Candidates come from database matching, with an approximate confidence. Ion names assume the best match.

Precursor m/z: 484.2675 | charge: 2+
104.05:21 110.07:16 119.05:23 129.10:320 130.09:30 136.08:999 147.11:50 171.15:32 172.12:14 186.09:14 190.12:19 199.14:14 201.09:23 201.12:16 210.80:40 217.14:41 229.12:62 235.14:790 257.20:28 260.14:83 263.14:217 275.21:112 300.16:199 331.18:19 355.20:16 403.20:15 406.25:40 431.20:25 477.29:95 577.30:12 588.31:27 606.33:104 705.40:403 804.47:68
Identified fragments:
| m/z | ion |
|---|---|
| 147.11 | y1 |
| 275.21 | y2 |
| 406.25 | y3 |
| 477.29 | y4 |
| 606.33 | y5 |
| 705.40 | y6 |
| 804.47 | y7 |
| 263.14 | b2 |
| 129.10 | y1-H2O |
| 130.09 | y1-NH3 |
| 257.20 | y2-H2O |
| 588.31 | y5-H2O |
| 235.14 | a2 |
| 171.15 | int(VV-CO) |
| 199.14 | int(VV) |
| 201.09 | int(EA) |
| 201.12 | int(VE-CO) |
| 229.12 | int(VE) |
| 260.14 | int(MK) |
| 300.16 | int(VEA) |
| 331.18 | int(AMK) |
| 431.20 | int(VEAM) |
| 104.05 | imm. M |
| 136.08 | imm. Y |
First choice: YVVEAMKK 99%
Monoisotopic mass: 966.5208 Da | Precursor mass error: -0.4 ppm | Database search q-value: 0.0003 | Organism: Bacillus subtilis | Observed mass: 966.520 Da | Residues whose order the peaks leave open: none

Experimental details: The sample originates from Bacillus subtilis subsp. subtilis str. 168. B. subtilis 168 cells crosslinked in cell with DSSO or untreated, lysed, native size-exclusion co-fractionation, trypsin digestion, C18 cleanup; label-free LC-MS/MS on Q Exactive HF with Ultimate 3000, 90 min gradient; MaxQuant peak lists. Proteolysis: trypsin.